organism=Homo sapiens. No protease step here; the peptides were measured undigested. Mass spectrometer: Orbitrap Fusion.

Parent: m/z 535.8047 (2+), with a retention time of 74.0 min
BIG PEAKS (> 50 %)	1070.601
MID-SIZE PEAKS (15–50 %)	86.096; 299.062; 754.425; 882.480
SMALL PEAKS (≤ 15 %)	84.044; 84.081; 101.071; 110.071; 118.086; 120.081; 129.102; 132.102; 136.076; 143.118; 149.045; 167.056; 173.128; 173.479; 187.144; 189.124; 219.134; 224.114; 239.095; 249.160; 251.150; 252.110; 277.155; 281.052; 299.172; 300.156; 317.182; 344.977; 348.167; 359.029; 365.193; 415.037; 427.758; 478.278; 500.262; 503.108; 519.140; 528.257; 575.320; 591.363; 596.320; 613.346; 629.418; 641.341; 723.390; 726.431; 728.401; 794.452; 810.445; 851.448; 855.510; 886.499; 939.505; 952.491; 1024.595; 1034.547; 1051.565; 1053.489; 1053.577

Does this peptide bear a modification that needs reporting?
No, none to report.

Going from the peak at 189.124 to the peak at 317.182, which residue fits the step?
They sit 128.058 apart, and that matches glutamine (Q) (residue mass 128.059).

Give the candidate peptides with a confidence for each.
YLNHLIQGL
Chance of being right: 99%

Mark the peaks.
84.044 [immonium Q-NH3], 86.096 [immonium L/I], 101.071 [immonium Q], 110.071 [immonium H], 132.102 [y1], 136.076 [immonium Y], 189.124 [y2], 249.160 [a2], 277.155 [b2], 299.172 [y3-H2O], 300.156 [y3-NH3], 317.182 [y3], 365.193 [int(LNH)], 478.278 [int(LNHL)], 500.262 [a4], 528.257 [b4], 613.346 [a5], 641.341 [b5], 726.431 [a6], 754.425 [b6], 794.452 [y7], 882.480 [b7], 939.505 [b8], 1070.601 [precursor]

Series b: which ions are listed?
b2, b4, b5, b6, b7 and b8.

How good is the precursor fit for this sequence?
m/z (calc) = 535.8033; error = +2.6 ppm.

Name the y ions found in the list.
y1, y2, y3 and y7.

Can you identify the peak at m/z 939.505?
m/z 939.505 is due to b8, that is, the first 8 residues (YLNHLIQG), charge 1+.